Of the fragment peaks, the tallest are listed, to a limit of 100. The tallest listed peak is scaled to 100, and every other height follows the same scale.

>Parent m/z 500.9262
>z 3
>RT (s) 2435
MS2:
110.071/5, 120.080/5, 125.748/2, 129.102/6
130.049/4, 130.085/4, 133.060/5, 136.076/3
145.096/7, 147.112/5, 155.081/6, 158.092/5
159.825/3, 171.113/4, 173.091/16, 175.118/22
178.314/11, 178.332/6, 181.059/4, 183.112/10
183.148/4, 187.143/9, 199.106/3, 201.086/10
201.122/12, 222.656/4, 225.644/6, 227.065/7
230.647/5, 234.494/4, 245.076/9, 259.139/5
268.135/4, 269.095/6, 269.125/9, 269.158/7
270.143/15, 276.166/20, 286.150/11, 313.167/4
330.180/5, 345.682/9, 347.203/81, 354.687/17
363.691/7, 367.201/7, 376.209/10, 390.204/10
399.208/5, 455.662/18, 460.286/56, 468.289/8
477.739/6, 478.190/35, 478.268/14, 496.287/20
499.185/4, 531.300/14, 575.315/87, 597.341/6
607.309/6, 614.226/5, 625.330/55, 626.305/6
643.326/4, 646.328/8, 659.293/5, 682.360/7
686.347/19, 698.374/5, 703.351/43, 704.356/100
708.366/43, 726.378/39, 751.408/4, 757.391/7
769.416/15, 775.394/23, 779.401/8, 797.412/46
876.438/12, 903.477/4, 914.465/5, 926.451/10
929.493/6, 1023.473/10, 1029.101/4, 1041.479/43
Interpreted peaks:
175.118,y1
276.166,y2
347.203,y3
460.286,y4
230.647,y4^2+
575.315,y5
704.356,y6
775.394,y7
876.438,y8
286.150,b2
496.287,b4
625.330,b5
313.167,b5^2+
726.378,b6
363.691,b6^2+
797.412,b7
399.208,b7^2+
926.451,b8
1041.479,b9
158.092,y1-NH3
259.139,y2-NH3
330.180,y3-NH3
686.347,y6-H2O
757.391,y7-H2O
268.135,b2-H2O
269.125,b2-NH3
607.309,b5-H2O
708.366,b6-H2O
354.687,b6-H2O^2+
779.401,b7-H2O
390.204,b7-H2O^2+
1023.473,b9-H2O
468.289,a4
769.416,a7
145.096,internal TA-CO
155.081,internal TA-H2O
173.091,internal TA
201.086,internal AE
227.065,internal ED-H2O
245.076,internal ED
Best match: ERPIETAEDIATR
Assignment confidence: secure, 99%
Formula: C62H105N19O24
Calculated mass: 1499.7580 Da
Precursor error: -0.8 ppm
Matched intensity: 70%
Cleavages seen: 10 of 12
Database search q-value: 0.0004
Neutral mass: 1499.757 Da
Residues whose order the peaks leave open: E1-R2, P3-I4

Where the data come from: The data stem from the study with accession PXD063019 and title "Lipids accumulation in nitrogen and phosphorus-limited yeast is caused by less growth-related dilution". Species in the dataset: Yarrowia lipolytica and Rhodotorula toruloides. Recorded for this sample: strain: IFO0880; material: cells; method: label-free data-dependent acquisition, Orbitrap Fusion Lumos. Protein digestion was performed with trypsin. The data were collected using HCD fragmentation.